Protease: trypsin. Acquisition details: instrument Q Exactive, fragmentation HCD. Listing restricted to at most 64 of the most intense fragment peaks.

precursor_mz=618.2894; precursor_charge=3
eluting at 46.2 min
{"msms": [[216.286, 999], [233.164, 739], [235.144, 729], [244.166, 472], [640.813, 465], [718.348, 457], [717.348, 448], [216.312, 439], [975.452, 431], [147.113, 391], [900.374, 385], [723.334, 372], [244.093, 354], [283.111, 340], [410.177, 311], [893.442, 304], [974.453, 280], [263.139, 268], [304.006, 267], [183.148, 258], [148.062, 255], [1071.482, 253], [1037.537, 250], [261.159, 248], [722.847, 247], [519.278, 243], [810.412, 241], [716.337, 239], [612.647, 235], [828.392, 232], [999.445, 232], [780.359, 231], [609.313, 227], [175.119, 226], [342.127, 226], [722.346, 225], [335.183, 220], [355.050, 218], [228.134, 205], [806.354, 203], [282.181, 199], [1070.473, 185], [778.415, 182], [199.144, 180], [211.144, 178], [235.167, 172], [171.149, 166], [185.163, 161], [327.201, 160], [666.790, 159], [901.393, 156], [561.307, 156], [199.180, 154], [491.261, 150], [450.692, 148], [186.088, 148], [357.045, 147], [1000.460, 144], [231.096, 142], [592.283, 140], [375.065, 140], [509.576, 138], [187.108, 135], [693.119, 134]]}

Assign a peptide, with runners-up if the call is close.
YVM[Oxidation]YPIAVSGDHENNK
Confidence: 99%

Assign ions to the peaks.
y1 147.113 | a2 235.144 | y2 261.159 | b2 263.139 | internal PIA 282.181 | b3 410.177 | y8++ 450.692 | y11++ 592.283 | y12++ 640.813 | y13++ 722.346 | y13++ iso1 722.847 | y8 900.374 | y9 999.445 | y10 1070.473